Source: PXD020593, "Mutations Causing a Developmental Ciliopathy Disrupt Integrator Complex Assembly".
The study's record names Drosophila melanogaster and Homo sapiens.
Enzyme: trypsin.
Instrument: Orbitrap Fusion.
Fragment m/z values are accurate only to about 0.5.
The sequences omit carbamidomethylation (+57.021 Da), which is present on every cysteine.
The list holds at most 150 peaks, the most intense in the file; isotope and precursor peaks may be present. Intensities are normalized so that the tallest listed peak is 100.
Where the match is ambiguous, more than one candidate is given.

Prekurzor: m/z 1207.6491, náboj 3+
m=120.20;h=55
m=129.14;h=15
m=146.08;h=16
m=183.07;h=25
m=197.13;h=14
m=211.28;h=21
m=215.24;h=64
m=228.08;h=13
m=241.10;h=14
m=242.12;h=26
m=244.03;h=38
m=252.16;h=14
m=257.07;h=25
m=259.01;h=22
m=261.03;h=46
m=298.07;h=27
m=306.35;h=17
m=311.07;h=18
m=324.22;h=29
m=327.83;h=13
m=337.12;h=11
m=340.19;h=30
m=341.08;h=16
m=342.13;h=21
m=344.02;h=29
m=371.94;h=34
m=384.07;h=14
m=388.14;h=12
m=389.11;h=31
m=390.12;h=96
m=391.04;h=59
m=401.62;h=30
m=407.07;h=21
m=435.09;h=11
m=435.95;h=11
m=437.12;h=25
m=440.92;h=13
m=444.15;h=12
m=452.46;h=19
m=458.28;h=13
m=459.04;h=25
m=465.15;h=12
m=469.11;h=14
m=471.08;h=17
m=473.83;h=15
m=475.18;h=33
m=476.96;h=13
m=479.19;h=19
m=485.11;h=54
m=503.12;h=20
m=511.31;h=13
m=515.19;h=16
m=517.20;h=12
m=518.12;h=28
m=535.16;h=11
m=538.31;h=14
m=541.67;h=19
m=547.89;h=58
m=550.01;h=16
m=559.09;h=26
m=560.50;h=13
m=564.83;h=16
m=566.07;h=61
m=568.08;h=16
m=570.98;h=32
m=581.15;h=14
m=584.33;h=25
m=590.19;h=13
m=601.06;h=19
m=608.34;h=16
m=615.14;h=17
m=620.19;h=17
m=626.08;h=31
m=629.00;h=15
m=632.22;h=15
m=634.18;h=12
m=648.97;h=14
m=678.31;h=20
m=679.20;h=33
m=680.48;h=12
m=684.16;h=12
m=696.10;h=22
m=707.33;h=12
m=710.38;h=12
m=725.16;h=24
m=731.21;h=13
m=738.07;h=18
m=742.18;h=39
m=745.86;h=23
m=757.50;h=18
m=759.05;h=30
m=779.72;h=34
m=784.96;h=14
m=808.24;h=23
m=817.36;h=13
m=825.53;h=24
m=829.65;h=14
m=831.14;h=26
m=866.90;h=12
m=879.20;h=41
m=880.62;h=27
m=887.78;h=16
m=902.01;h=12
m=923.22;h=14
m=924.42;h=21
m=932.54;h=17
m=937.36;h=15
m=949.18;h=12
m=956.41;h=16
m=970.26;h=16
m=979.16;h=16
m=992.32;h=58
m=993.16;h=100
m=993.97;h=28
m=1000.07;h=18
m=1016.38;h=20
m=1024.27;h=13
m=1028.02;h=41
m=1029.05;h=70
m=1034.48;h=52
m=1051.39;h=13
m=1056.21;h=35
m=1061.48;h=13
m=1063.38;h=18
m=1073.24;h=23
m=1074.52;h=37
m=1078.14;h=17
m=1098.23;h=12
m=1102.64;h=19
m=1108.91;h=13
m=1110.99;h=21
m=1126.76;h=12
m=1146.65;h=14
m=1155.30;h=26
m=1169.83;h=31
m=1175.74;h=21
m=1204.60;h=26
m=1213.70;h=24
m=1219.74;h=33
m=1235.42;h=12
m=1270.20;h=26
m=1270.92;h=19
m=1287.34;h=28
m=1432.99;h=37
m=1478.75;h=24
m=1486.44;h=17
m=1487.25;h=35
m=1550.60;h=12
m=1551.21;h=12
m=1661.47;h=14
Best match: EIFLQQPILLELEAPLIICGDIHGQYTDLLR (confidence 0.90)
Modifications: only the fixed ones; Formula: C166H266N40O48S; Calculated mass: 3619.9324 Da; Error: -1.9 ppm; Matched intensity: 11%; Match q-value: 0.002; Protein's organism: Drosophila melanogaster; Order not shown by the fragments: E1-F3, L4-L9, E11-E13, P15-L16, I17-I22, H23-R31
Explained peaks:
mz,ion
390.12,b3
215.24,a2
992.32,y17 2+
120.20,immonium F
1028.02,y18 2+
1270.20,y22 2+
1213.70,y21 2+
1102.64,y9
887.78,y15 2+